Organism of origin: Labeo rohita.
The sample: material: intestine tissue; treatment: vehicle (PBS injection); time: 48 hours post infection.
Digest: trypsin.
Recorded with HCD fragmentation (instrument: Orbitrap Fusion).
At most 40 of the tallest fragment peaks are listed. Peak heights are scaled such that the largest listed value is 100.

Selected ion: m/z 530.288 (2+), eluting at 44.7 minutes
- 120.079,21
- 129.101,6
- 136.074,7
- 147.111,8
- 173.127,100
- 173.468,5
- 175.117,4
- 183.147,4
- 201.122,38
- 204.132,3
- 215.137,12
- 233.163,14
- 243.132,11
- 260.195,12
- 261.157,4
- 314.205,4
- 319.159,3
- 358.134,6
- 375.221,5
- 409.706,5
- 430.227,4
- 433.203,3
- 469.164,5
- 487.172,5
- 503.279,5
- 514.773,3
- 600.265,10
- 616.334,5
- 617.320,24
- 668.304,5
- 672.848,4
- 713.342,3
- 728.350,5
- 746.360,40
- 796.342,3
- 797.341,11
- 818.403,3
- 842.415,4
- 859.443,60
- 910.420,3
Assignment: SLLENQDIK
Certainty: 99%
Monoisotopic mass: 1058.5608 Da
Explained intensity: 74%
Backbone bonds with an ion: 7 of 8
Observed mass: 1058.561 Da
Peak identities: a2 at 173.127 | y7 at 859.443 | y6 at 746.360 | b2 at 201.122 | y5 at 617.320 | internal LE-28 at 215.137 | y2 at 260.195 | internal LE at 243.132 | y1 at 147.111 | y1-18 at 129.101 | internal NQD at 358.134 | y6-18 at 728.350 | y3 at 375.221 | y4 at 503.279 | internal ENQD at 487.172 | y7(2+) at 430.227 | b3 at 314.205 | y7-17 at 842.415